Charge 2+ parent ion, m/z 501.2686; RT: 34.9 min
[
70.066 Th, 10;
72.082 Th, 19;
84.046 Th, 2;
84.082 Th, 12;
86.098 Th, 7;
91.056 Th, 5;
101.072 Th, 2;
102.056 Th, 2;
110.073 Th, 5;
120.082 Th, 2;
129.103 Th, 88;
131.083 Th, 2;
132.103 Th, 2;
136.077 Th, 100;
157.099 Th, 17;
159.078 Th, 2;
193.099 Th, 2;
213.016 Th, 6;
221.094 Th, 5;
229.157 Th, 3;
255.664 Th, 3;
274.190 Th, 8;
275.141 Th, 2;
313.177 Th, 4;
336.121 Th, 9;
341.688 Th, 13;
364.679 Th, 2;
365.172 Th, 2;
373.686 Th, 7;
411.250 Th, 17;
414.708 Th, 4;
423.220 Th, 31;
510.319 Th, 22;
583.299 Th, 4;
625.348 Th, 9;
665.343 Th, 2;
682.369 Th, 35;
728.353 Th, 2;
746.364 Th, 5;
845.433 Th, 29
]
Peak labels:
72.08: imm V
110.07: imm H
129.10: a2
136.08: imm Y
157.10: b2
193.10: int(YG-CO)
221.09: int(YG)
255.66: y4²⁺
274.19: y2
313.18: y5²⁺
336.12: int(YGD)
341.69: y6²⁺
411.25: y3
414.71: y7-NH3²⁺
423.22: y7²⁺
510.32: y4
625.35: y5
665.34: y6-NH3
682.37: y6
845.43: y7
Proposed sequence: GVYGDVHRV
Probability correct: 99%
Could also be: -
Elemental formula: C44H68N14O13
Calculated mass: 1000.5090 Da
Mass error: +13.6 ppm
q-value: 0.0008
Measured neutral mass: 1000.523 Da

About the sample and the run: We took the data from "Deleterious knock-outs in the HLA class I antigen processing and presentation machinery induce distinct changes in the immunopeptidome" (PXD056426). Sample organism: Homo sapiens. Conditions of this sample: strain: HAP1; material: cultured cells; extract: HLA class I immunopeptides (W6/32 immunoprecipitation). Data were acquired on peptides that had not been treated with a protease. The instrument was Q Exactive HF, and the fragmentation method was HCD.